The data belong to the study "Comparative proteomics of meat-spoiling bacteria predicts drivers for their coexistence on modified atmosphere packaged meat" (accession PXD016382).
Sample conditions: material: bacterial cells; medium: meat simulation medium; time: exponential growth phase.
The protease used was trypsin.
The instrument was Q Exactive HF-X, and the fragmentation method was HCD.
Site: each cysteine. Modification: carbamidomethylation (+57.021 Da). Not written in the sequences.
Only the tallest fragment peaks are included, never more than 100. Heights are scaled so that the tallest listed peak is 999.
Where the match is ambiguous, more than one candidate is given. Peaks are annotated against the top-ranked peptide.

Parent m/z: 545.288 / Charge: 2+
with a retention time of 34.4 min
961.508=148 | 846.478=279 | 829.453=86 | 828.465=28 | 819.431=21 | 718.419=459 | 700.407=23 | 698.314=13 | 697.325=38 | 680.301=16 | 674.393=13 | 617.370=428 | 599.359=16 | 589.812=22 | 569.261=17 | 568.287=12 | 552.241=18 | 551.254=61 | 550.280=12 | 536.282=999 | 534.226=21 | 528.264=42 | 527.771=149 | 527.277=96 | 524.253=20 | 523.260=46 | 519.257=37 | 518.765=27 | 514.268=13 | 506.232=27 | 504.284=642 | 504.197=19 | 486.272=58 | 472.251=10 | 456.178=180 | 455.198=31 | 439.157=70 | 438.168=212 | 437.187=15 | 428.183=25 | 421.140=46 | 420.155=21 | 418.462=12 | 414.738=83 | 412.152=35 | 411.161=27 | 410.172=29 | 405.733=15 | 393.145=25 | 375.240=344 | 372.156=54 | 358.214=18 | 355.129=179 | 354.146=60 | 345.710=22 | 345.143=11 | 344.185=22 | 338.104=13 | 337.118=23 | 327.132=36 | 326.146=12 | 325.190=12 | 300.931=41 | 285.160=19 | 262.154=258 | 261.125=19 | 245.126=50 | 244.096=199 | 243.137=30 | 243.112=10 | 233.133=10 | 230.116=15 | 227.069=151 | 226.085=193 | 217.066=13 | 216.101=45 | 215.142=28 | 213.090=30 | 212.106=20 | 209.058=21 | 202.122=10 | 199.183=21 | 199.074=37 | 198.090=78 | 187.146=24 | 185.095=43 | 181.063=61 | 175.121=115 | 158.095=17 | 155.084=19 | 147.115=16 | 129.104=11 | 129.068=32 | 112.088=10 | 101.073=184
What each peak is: 101.073 = a1; 112.088 = imm. R-NH3; 158.095 = y1-NH3; 175.121 = y1; 187.146 = int. TL-CO; 202.122 = int. QT-CO; 212.106 = int. QT-H2O; 215.142 = int. TL; 216.101 = a2; 226.085 = b2-H2O; 227.069 = b2-NH3; 230.116 = int. QT; 243.137 = int. LE; 244.096 = b2; 245.126 = y2-NH3; 262.154 = y2; 327.132 = int. DQT-H2O; 344.185 = int. TLE; 345.143 = int. DQT; 354.146 = b3-H2O; 355.129 = b3-NH3; 358.214 = y3-NH3; 372.156 = b3; 375.240 = y3; 414.738 = y7-H2O^2; 455.198 = b4-H2O; 456.178 = b4-NH3; 472.251 = y8-H2O^2; 486.272 = y4-H2O; 504.284 = y4; 536.282 = prec-H2O^2; 569.261 = b5-NH3; 599.359 = y5-H2O; 617.370 = y5; 697.325 = b6-H2O; 698.314 = b6-NH3; 700.407 = y6-H2O; 718.419 = y6; 828.465 = y7-H2O; 829.453 = y7-NH3; 846.478 = y7; 961.508 = y8
Matches: {"QDQTLEISR": "99%"}
Mods: none | Bonds covered: 8 of 8 | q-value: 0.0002 | Protein: Iron-containing alcohol dehydrogenase (RAK27_15485, A0AAW9K951) | Position in protein: 378-386 | Neutral mass: 1088.561 Da | Residues whose order the peaks leave open: none